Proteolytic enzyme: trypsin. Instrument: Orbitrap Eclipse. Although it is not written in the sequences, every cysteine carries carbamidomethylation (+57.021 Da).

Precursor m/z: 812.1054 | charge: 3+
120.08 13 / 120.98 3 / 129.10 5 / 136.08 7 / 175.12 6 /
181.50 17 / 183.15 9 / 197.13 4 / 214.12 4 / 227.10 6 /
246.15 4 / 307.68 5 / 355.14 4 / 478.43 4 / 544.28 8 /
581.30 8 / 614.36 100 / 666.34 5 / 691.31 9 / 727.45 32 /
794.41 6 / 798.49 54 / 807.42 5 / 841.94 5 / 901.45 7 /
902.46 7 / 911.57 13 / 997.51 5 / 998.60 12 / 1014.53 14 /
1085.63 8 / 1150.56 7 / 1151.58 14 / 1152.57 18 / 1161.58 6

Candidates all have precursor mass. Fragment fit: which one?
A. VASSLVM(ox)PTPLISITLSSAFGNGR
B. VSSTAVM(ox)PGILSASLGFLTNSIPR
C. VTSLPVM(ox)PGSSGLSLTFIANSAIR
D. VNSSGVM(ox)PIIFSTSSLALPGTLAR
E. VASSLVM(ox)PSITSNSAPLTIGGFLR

D, that is, VNSSGVM(ox)PIIFSTSSLALPGTLAR.

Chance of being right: 99%
Peak labels: {"immonium F": 120.08, "y1": 175.12, "b2": 214.12, "y2": 246.15, "y6++": 307.68, "b6": 544.28, "y6": 614.36, "b7": 691.31, "y7": 727.45, "y8": 798.49, "b9": 901.45, "y9": 911.57, "b10-NH3": 997.51, "y10": 998.60, "b10": 1014.53, "y11": 1085.63, "b11": 1161.58}